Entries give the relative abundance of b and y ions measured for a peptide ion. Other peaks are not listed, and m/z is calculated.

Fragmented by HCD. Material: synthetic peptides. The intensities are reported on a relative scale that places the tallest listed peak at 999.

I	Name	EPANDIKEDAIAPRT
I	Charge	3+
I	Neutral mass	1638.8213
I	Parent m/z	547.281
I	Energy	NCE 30
# Mass, Intensity, Ion
187.11, 50, y3^2+
222.63, 60, y4^2+
276.17, 10, y2
279.17, 40, y5^2+
373.22, 609, y3
444.26, 999, y4
500.77, 170, y9^2+
557.34, 450, y5
614.83, 100, y11^2+
628.38, 140, y6
671.85, 110, y12^2+
707.37, 150, y13^2+
743.40, 100, y7
755.90, 10, y14^2+
872.45, 90, y8
1000.54, 30, y9

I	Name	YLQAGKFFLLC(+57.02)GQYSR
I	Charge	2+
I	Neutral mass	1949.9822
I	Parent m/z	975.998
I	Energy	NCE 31
# Mass, Intensity, Ion
175.12, 130, y1
262.15, 80, y2
277.15, 420, b2
405.21, 669, b3
425.21, 140, y3
476.25, 220, b4
533.27, 120, b5
553.27, 30, y4
610.29, 320, y5
661.37, 150, b6
709.87, 50, y11^2+
738.38, 40, y12^2+
770.33, 609, y6
773.90, 150, y13^2+
808.44, 260, b7
837.92, 170, y14^2+
883.41, 739, y7
894.47, 110, y15^2+
955.50, 130, b8
996.49, 599, y8
1068.59, 100, b9
1143.56, 879, y9
1290.63, 999, y10
1418.72, 180, y11
1475.75, 410, y12
1546.78, 240, y13

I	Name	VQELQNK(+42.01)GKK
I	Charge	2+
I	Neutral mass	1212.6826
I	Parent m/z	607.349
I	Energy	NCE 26
# Mass, Intensity, Ion
147.11, 100, y1
228.13, 649, b2
275.21, 20, y2
332.23, 90, y3
357.18, 330, b3
429.26, 20, y7^2+
470.26, 90, b4
493.79, 280, y8^2+
502.33, 50, y4
557.81, 519, y9^2+
616.38, 210, y5
712.36, 20, b6
744.44, 300, y6
857.52, 410, y7
882.47, 60, b7
939.49, 20, b8
986.56, 999, y8
1067.58, 40, b9
1114.62, 30, y9

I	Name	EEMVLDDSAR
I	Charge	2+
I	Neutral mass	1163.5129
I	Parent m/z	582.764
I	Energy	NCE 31
# Mass, Intensity, Ion
175.12, 80, y1
246.16, 20, y2
259.09, 330, b2
333.19, 170, y3
390.13, 130, b3
448.22, 200, y4
489.20, 10, b4
563.24, 430, y5
676.33, 999, y6
775.39, 350, y7
906.43, 300, y8

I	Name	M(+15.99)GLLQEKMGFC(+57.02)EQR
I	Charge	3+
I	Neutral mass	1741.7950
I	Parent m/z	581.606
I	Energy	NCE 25
# Mass, Intensity, Ion
205.06, 170, b2
296.63, 10, y4^2+
303.18, 50, y2
318.15, 370, b3
370.16, 20, y5^2+
431.23, 50, b4
432.22, 40, y3
464.19, 20, y7^2+
528.24, 70, y8^2+
559.29, 20, b5
592.25, 140, y4
592.76, 230, y9^2+
656.79, 380, y10^2+
688.33, 20, b6
713.33, 999, y11^2+
739.32, 60, y5
769.88, 220, y12^2+
796.34, 190, y6
798.39, 260, y13^2+
927.38, 110, y7
1184.52, 20, y9

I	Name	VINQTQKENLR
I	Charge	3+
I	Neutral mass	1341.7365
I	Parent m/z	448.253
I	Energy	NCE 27
# Mass, Intensity, Ion
175.12, 20, y1
213.16, 80, b2
402.25, 30, y3
444.75, 50, y7^2+
508.78, 60, y8^2+
531.29, 50, y4
565.80, 999, y9^2+
622.34, 430, y10^2+
659.38, 40, y5
787.44, 30, y6
888.49, 60, y7

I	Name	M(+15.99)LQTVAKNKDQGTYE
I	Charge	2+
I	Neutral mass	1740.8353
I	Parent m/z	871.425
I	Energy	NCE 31
# Mass, Intensity, Ion
148.06, 130, y1
261.13, 647, b2
311.12, 555, y2
389.19, 999, b3
490.23, 314, b4
573.30, 148, b10^2+
589.30, 111, b5
597.25, 166, y5
637.33, 130, b11^2+
660.34, 111, b6
716.37, 130, b13^2+
741.37, 240, y13^2+
797.91, 148, y14^2+
840.37, 185, y7
954.42, 407, y8
1082.51, 407, y9
1145.60, 222, b10
1153.55, 906, y10
1252.62, 333, y11
1273.66, 166, b11
1353.66, 462, y12
1481.72, 185, y13

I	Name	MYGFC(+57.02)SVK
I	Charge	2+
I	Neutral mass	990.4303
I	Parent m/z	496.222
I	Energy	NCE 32
# Mass, Intensity, Ion
147.11, 70, y1
246.18, 30, y2
295.11, 80, b2
333.21, 90, y3
352.13, 40, b3
430.70, 30, y7^2+
493.24, 120, y4
640.31, 80, y5
697.33, 999, y6
860.40, 539, y7

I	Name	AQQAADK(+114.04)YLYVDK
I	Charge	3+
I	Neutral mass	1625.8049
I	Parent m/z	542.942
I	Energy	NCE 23
# Mass, Intensity, Ion
147.11, 50, y1
200.10, 619, b2
262.14, 120, y2
262.64, 10, y4^2+
319.18, 20, y5^2+
328.16, 150, b3
361.21, 140, y3
399.20, 90, b4
400.71, 40, y6^2+
414.20, 60, b7^2+
470.24, 80, b5
495.74, 50, b8^2+
521.78, 180, y7^2+
524.27, 569, y4
552.28, 50, b9^2+
579.30, 160, y8^2+
585.26, 90, b6
614.81, 190, y9^2+
633.81, 20, b10^2+
637.36, 420, y5
650.33, 380, y10^2+
714.36, 999, y11^2+
740.86, 20, b12^2+
778.39, 40, y12^2+
800.42, 340, y6
827.40, 60, b7
990.46, 80, b8
1042.56, 20, y7
1103.55, 30, b9
1228.62, 30, y9

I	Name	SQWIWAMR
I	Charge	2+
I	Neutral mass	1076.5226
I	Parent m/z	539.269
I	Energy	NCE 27
# Mass, Intensity, Ion
175.12, 30, y1
216.10, 549, b2
306.16, 30, y2
377.20, 100, y3
402.18, 220, b3
431.72, 40, y6^2+
515.26, 50, b4
563.28, 539, y4
676.36, 390, y5
862.44, 999, y6

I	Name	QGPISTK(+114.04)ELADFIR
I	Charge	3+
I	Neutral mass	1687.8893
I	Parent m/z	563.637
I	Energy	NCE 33
# Mass, Intensity, Ion
175.12, 180, y1
186.09, 80, b2
283.14, 30, b3
288.20, 50, y2
367.71, 20, y6^2+
396.22, 40, b4
435.27, 300, y3
550.30, 519, y4
553.30, 140, y8^2+
584.30, 50, b6
603.83, 70, y9^2+
621.34, 999, y5
647.34, 90, y10^2+
734.42, 639, y6
752.41, 80, y12^2+
780.92, 30, y13^2+
863.46, 480, y7
1105.60, 40, y8
1293.68, 70, y10

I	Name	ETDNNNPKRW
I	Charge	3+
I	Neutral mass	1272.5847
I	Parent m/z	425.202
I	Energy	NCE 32
# Mass, Intensity, Ion
293.68, 250, y4^2+
350.70, 110, y5^2+
361.20, 270, y2
407.72, 170, y6^2+
464.74, 220, y7^2+
489.29, 130, y3
522.25, 420, y8^2+
572.78, 70, y9^2+
586.35, 999, y4
700.39, 180, y5
814.43, 110, y6

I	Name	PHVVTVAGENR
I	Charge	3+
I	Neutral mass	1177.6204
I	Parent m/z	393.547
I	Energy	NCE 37
# Mass, Intensity, Ion
175.12, 230, y1
235.12, 999, b2
289.16, 360, y2
334.19, 290, b3
418.20, 100, y3
433.26, 120, b4
475.23, 579, y4
534.30, 90, b5
546.26, 450, y5
645.33, 30, y6

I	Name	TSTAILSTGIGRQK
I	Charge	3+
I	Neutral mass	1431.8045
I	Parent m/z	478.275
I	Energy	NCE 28
# Mass, Intensity, Ion
147.11, 40, y1
189.09, 270, b2
290.13, 10, b3
301.19, 10, y5^2+
329.70, 30, y6^2+
361.17, 30, b4
380.23, 60, y7^2+
423.74, 220, y8^2+
474.26, 20, b5
480.29, 519, y9^2+
488.29, 180, y4
536.83, 539, y10^2+
572.35, 609, y11^2+
601.38, 50, y5
622.87, 999, y12^2+
658.40, 170, y6
666.39, 350, y13^2+
759.45, 120, y7
832.44, 30, b9
846.48, 280, y8
959.56, 120, y9
1072.65, 20, y10